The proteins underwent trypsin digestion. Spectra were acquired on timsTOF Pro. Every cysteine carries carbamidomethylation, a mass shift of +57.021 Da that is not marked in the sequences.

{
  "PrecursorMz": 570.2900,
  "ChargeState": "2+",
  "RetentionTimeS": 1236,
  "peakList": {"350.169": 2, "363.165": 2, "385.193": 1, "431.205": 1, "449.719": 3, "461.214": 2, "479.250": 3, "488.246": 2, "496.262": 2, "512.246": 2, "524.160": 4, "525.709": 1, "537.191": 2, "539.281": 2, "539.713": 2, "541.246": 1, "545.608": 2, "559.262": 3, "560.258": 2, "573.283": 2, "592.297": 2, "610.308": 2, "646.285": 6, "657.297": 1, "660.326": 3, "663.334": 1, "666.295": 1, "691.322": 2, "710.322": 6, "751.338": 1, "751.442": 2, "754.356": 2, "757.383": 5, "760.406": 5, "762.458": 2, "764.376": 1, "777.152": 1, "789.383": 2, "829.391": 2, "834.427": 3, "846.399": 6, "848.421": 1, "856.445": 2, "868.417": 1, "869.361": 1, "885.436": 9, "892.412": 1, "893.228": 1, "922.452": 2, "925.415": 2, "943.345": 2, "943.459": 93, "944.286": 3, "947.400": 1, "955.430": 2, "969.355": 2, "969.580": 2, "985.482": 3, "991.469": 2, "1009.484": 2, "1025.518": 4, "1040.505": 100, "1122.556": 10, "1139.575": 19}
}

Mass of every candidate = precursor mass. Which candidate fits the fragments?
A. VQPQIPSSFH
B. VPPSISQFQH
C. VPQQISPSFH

Select B (VPPSISQFQH). Matches among the b and y ions: 1 for A, 7 for B and 2 for C.

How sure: 99%
Assigned peaks: 363.165 -> internal SQF | 431.205 -> y3 | 512.246 -> y9-NH3^2+ | 541.246 -> y4-H2O | 559.262 -> y4 | 646.285 -> y5 | 660.326 -> internal PSISQF | 829.391 -> y7-NH3 | 846.399 -> y7 | 856.445 -> b8 | 943.459 -> y8 | 1040.505 -> y9 | 1139.575 -> parent